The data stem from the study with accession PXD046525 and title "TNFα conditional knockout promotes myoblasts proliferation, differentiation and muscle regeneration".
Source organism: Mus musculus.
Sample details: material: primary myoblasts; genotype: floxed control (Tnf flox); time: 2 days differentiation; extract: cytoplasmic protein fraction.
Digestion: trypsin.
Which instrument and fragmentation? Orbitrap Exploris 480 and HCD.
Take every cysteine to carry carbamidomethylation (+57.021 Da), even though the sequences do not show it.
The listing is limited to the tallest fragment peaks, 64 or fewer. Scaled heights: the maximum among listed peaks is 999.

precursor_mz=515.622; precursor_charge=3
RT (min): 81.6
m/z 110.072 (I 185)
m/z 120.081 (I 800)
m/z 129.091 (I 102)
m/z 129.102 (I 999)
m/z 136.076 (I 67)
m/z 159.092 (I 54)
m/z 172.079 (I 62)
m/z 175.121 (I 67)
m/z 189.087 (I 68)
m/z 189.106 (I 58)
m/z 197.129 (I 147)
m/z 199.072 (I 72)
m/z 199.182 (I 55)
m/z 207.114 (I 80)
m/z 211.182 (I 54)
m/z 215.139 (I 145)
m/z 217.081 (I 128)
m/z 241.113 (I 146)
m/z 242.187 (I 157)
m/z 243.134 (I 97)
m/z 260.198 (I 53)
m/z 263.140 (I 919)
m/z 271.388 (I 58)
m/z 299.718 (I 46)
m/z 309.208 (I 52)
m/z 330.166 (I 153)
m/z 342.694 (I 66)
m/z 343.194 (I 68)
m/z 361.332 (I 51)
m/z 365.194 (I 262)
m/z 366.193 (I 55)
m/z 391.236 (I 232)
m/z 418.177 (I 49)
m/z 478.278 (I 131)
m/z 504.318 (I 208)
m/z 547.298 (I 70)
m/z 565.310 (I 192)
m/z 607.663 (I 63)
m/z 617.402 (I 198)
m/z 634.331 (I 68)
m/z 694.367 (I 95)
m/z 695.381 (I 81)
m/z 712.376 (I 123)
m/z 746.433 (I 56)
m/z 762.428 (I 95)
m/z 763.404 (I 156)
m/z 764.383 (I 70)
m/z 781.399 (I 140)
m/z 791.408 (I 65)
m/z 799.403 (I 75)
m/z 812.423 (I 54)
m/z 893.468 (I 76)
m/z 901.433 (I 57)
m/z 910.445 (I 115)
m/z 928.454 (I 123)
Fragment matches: 110.072 is H immonium; 120.081 is F immonium; 189.087 is SE-CO internal; 199.072 is SE-H2O internal; 215.139 is EL-CO internal; 217.081 is SE internal; 242.187 is LK internal; 243.134 is EL internal; 263.140 is y_2; 309.208 is y_5++; 330.166 is SEL internal; 365.194 is b_3; 391.236 is y_3; 478.278 is b_4; 504.318 is y_4; 547.298 is b_5-H2O; 565.310 is b_5; 617.402 is y_5; 694.367 is b_6-H2O; 712.376 is b_6; 781.399 is b_7-H2O; 799.403 is b_7; 910.445 is b_8-H2O; 928.454 is b_8
Match: LNHLSFSELLKPF
Match confidence: very strong, 99%
Modified residues: none | Chemical formula: C74H113N17O19 | Bond coverage: 9 of 12 | Protein: Trafficking protein particle complex 8 (Trappc8, A0A286YCX6) | Location: 34-46 | Organism: Mus musculus | Neutral mass: 1543.844 Da | Specificity: one end was not made by the enzyme